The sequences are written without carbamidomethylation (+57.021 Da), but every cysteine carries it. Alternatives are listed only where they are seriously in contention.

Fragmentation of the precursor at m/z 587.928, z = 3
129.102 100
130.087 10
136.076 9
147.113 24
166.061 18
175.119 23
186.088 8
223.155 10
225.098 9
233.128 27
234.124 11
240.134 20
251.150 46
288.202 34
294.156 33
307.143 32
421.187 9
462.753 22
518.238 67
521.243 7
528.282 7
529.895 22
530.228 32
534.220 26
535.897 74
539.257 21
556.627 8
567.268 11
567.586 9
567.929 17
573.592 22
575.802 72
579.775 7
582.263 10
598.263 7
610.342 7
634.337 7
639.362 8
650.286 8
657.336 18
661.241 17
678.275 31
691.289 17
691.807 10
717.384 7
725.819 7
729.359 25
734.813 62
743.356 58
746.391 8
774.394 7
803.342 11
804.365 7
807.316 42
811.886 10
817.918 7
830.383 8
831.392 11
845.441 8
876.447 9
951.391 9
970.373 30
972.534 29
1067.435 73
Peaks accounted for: 129.102: a1+ | 130.087: y1-NH3+ | 136.076: imm(Y) | 147.113: y1+ | 225.098: int. HS | 294.156: b2+ | 307.143: y2+ | 421.187: y3+ | 518.238: y4+ | 534.220: y8++ | 535.897: y13+++ | 582.263: parent-NH3+++ | 598.263: y9++ | 661.241: y5-NH3+ | 678.275: y5+ | 691.289: y11++ | 725.819: y12-H2O++ | 734.813: y12++ | 774.394: b7-H2O+ | 803.342: y13++ | 807.316: y6+ | 970.373: y7+ | 1067.435: y8+
Rank 1: (+43.01)-IHSGEKPYECPNCK, probability 0.99
PTMs: carbamylation on the N-terminus
Intensity explained: 50%
Backbone bonds with an ion: 12 of 13
Observed mass: 1760.762 Da
Stretches of unproven order: G4-E5

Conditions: Material from Homo sapiens was analysed. Sample conditions: strain: U2OS; treatment: hydroxyurea; time: 24 h; extract: His10-SUMO-2 conjugate purification (denaturing). Peptides were generated by digestion with trypsin. Fragmentation type: HCD.